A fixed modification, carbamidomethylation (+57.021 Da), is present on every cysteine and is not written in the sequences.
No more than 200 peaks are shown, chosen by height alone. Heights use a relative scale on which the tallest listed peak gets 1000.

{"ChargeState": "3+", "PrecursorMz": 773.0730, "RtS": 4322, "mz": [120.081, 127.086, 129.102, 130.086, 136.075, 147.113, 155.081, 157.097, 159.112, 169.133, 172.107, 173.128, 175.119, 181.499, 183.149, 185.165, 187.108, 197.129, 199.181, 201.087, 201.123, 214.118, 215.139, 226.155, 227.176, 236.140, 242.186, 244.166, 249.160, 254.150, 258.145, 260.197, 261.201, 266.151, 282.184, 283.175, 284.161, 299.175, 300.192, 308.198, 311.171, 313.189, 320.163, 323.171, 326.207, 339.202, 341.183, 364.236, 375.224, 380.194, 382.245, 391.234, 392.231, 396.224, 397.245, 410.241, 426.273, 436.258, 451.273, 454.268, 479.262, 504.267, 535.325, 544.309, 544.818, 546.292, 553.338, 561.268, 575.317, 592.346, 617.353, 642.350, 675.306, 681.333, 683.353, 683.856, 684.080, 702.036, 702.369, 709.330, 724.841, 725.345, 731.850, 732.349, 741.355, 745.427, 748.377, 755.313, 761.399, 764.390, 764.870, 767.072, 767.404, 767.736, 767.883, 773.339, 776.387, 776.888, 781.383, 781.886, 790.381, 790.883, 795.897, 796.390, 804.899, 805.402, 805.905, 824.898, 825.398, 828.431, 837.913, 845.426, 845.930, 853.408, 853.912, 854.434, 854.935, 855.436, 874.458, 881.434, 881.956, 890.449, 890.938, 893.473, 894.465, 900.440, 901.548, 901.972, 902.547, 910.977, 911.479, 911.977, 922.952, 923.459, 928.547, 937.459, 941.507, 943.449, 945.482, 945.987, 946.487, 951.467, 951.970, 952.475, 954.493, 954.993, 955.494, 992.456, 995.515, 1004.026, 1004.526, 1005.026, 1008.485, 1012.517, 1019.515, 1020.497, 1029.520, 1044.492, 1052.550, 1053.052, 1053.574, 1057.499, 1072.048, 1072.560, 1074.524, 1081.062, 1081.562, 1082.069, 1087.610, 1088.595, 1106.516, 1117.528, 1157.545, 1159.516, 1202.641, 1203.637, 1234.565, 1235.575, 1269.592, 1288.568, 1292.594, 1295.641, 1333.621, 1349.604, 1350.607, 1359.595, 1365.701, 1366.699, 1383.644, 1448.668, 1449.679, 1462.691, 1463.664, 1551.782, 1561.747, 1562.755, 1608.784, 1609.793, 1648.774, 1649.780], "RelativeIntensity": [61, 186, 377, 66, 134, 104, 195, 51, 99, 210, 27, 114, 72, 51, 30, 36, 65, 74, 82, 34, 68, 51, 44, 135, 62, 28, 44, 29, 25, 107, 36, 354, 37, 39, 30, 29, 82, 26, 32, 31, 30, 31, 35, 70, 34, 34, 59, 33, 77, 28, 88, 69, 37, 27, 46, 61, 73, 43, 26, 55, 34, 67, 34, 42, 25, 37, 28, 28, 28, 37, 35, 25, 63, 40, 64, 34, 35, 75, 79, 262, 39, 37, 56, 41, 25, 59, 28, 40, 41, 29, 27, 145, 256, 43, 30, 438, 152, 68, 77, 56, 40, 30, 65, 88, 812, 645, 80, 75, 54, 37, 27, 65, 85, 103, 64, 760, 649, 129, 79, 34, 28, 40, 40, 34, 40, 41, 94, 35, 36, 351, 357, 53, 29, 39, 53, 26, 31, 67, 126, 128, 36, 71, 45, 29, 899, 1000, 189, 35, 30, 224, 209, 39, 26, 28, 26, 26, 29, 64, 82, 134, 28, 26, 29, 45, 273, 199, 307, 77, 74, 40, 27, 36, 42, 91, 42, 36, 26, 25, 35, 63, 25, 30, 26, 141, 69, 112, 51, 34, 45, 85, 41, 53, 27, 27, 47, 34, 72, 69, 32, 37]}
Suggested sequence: GVGPVSLVGGEYDADRKIEDLK, 0.99
Mass error: +0.4 ppm; Intensity explained: 69%; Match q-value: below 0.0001; Neutral mass: 2316.197 Da; Residues whose order the peaks leave open: G1-V2, G10-E11, A14-D15, R16-K17
Fragment annotation:
127.086 → int. GP-CO
129.102 → a2
130.086 → y1-NH3
136.075 → imm Y
147.113 → y1
155.081 → int. GP
157.097 → b2
159.112 → int. VS-CO
169.133 → int. PV-CO
173.128 → int. SL-CO
187.108 → int. VS
197.129 → int. PV
201.123 → int. SL
214.118 → b3
242.186 → y2-H2O
254.150 → int. VGP
260.197 → y2
261.201 → y2 13C
266.151 → int. PVS-H2O
282.184 → int. VSL-H2O
283.175 → a4
284.161 → int. PVS
300.192 → int. VSL
311.171 → b4
341.183 → int. GPVS
375.224 → y3
382.245 → a5
392.231 → b5-H2O
397.245 → int. PVSL
410.241 → b5
451.273 → y7 2+
479.262 → b6-H2O
504.267 → y4
544.309 → y9 2+
553.338 → int. PVSLVG
592.346 → b7-H2O
617.353 → y5
683.353 → y11 2+
683.856 → y11 2+ 13C
702.036 → y19 3+
702.369 → y19 3+ 13C
767.072 → parent-H2O 3+
767.404 → parent-NH3 3+
767.736 → parent-NH3 3+ 13C
767.883 → y13-NH3 2+
776.387 → y13 2+
776.888 → y13 2+ 13C
795.897 → y14-H2O 2+
796.390 → y14-NH3 2+
804.899 → y14 2+
805.402 → y14 2+ 13C
805.905 → y14 2+ 13C2
845.426 → y15-H2O 2+
845.930 → y15-H2O 2+ 13C
854.434 → y15 2+
854.935 → y15 2+ 13C
855.436 → y15 2+ 13C2
901.548 → y7
901.972 → y16-H2O 2+
902.547 → y7 13C
910.977 → y16 2+
911.479 → y16 2+ 13C
911.977 → y16 2+ 13C2
945.482 → y17-H2O 2+
945.987 → y17-H2O 2+ 13C
946.487 → y17-H2O 2+ 13C2
954.493 → y17 2+
954.993 → y17 2+ 13C
955.494 → y17 2+ 13C2
995.515 → y18-NH3 2+
1004.026 → y18 2+
1004.526 → y18 2+ 13C
1005.026 → y18 2+ 13C2
1020.497 → b20-H2O 2+
1029.520 → b20 2+
1052.550 → y19 2+
1053.052 → y19 2+ 13C
1072.048 → y20-H2O 2+
1072.560 → y20-NH3 2+
1081.062 → y20 2+
1081.562 → y20 2+ 13C
1082.069 → y20 2+ 13C2
1087.610 → y9
1202.641 → y10
1203.637 → y10 13C
1365.701 → y11
1366.699 → y11 13C
1551.782 → y13
1608.784 → y14
1609.793 → y14 13C

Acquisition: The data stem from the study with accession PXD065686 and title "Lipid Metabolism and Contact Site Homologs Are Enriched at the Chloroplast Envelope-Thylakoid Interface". The sample was taken from Lathyrus oleraceus. Recorded for this sample: material: chloroplast membrane fraction; extract: sucrose gradient membrane fraction, in-gel tryptic digest. Protein digestion was performed with trypsin. Spectra from Orbitrap Eclipse.